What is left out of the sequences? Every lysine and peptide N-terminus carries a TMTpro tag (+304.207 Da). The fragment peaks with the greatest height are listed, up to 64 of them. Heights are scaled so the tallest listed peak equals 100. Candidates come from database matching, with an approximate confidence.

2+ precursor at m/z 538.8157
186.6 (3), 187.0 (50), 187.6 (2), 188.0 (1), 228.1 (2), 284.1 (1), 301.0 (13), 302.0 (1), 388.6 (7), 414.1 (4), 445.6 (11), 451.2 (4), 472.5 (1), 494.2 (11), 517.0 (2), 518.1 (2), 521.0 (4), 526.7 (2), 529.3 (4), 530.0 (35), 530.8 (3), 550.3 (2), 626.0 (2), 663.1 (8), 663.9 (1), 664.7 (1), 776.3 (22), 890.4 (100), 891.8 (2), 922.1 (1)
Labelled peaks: {"y2 +PA": 187.0, "y3 +N": 301.0, "y4 +I": 414.1, "b4": 663.1, "b5 +I": 776.3, "b6 +N": 890.4, "parent-18^2": 530.0, "b4 isotope": 663.9}
Possible sequences:
- TASVINPA | 65%

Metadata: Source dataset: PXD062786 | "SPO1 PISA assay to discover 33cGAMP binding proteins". Species of origin: Bacillus phage SPO1. Recorded for this sample: material: phage-infected cell lysate; extract: soluble protein after heat treatment (PISA); multiplexed conditions: buffer control, 3′3′-cGAMP 200 µM, 3′3′-cGG 200 µM; heat gradient 48–58 °C. The peptides result from digestion with trypsin. The instrument in this experiment was Orbitrap Eclipse; ions were fragmented by CID. Expect fragment mass errors of up to 0.5 m/z.